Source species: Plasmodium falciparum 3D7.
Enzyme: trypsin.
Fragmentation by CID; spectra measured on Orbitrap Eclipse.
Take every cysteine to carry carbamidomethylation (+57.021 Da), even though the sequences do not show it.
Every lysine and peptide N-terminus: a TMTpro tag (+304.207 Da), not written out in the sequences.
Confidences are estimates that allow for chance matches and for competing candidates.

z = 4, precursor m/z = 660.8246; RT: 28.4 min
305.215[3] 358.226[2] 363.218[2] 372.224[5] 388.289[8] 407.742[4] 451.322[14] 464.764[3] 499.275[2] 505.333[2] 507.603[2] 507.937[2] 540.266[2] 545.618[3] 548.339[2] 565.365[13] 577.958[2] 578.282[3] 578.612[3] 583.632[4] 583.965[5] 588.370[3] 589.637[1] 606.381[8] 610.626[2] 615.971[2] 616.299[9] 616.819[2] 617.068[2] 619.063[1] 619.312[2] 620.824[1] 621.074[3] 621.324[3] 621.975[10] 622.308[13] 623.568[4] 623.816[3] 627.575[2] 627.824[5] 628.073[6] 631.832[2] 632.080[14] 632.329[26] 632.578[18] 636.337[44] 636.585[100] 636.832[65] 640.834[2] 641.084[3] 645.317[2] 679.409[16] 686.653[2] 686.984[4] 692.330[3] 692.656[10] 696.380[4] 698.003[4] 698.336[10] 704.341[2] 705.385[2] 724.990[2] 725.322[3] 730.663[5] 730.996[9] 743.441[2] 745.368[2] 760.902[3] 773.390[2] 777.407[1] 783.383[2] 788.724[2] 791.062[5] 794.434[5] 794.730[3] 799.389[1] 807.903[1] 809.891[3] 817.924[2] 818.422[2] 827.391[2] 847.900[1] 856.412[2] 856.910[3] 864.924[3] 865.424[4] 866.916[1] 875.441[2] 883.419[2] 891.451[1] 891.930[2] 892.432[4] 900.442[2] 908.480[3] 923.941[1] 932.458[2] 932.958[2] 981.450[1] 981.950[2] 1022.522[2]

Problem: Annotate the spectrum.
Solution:
305.215 → whole tag
363.218 → b4-H2O++
372.224 → b4++
407.742 → b5++
451.322 → y1
464.764 → b6++
499.275 → b7-H3PO4++
505.333 → b2
540.266 → b11+++
548.339 → y2-NH3
565.365 → y2
578.282 → b12+++
578.612 → b12+++ 13C
588.370 → b3-H2O
606.381 → b3
636.337 → prec-H3PO4++++
636.585 → prec-H3PO4++++ 13C
636.832 → prec-H3PO4++++ 13C2
679.409 → y3
696.380 → b10-H3PO4++
730.663 → b16+++
730.996 → b16+++ 13C
743.441 → b4
745.368 → b10++
760.902 → b11-H3PO4++
773.390 → y10++
777.407 → y4-NH3
794.434 → y4
807.903 → y11-H3PO4++
809.891 → b11++
817.924 → b12-H3PO4++
818.422 → b12-H3PO4++ 13C
864.924 → y12-H3PO4++
865.424 → y12-H3PO4++ 13C
866.916 → b12++
891.451 → y5-NH3
900.442 → y13-H3PO4++
908.480 → y5
923.941 → b13++
932.458 → b14-H3PO4++
932.958 → b14-H3PO4++ 13C
981.450 → b14++
981.950 → b14++ 13C
1022.522 → y6

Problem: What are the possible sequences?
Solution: SLTHANS(ph)RTHENNDNNK
Probability correct: 0.95
Also possible: SLTHANSRT(ph)HENNDNNK (0.05)

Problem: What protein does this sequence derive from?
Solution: Protein CINCH (PF3D7_0407800, Q9U0K8), residues 1561 to 1577.

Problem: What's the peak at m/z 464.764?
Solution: The ion at m/z 464.764 is b6++, corresponding to the first 6 residues (SLTHAN), charge 2+.